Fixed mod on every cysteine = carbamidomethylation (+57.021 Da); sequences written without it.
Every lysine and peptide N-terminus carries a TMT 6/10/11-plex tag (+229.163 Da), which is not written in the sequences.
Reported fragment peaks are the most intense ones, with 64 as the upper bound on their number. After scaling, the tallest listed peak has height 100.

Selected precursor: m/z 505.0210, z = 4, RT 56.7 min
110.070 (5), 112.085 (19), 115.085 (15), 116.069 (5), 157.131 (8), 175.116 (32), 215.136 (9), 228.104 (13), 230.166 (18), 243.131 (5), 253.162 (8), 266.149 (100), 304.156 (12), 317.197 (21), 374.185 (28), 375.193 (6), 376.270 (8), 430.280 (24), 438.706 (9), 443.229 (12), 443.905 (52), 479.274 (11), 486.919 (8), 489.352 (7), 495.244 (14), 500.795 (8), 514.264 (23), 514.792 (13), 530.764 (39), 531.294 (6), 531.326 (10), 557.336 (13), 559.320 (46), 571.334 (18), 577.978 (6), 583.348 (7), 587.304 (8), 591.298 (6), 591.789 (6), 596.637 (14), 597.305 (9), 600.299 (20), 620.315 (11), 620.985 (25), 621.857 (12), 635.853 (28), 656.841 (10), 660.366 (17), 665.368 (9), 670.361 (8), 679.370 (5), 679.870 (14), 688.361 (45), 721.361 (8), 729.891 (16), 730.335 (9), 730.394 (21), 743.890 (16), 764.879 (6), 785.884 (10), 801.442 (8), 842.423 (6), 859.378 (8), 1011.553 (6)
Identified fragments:
| m/z | ion |
|---|---|
| 112.085 | Imm-R-17 |
| 175.116 | y1 |
| 215.136 | LE-28 internal |
| 230.166 | whole tag |
| 243.131 | LE internal |
| 266.149 | y4^2 |
| 304.156 | y2 |
| 317.197 | b1 |
| 374.185 | y6^2 |
| 430.280 | b2 |
| 438.706 | y7^2 |
| 443.229 | y3-17 |
| 443.905 | y11^3 |
| 479.274 | b6^2 |
| 486.919 | y12^3 |
| 495.244 | y8^2 |
| 514.264 | y4-17 |
| 514.792 | b7^2 |
| 530.764 | y9^2 |
| 531.294 | y4 |
| 531.326 | a3 |
| 559.320 | b3 |
| 571.334 | b8^2 |
| 600.299 | y10-17^2 |
| 635.853 | b9^2 |
| 656.841 | y11-17^2 |
| 660.366 | a4 |
| 679.370 | b10^2 |
| 688.361 | b4 |
| 721.361 | y12-17^2 |
| 730.335 | y6-17 |
| 743.890 | b11^2 |
| 785.884 | y13-17^2 |
| 801.442 | b5 |
| 842.423 | y14-17^2 |
| 859.378 | y7-17 |
| 1011.553 | b7-17 |
Shortlist:
1. SLEELRALESEARER - firm, 99%
Molecular formula: C81[13C]4H146N25[15N]O30; Calculated mass: 2016.0803 Da; Precursor mass error: -12.6 ppm; Matched intensity: 72%; Bond coverage: 13 of 14; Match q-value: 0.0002; Protein match: Lysine-specific demethylase 5C (Kdm5c, P41230); Position in protein: 790-804; Measured neutral mass: 2016.055 Da; Order not shown by the fragments: A12-R13

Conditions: Sampled organism(s): Mus musculus. Sample details: run type: fraction series; material: striatum; mixed conditions: vehicle + L-dopa and sitagliptin + L-dopa; fraction: fraction 09. enzyme=trypsin. Acquisition: HCD on Orbitrap Exploris 240.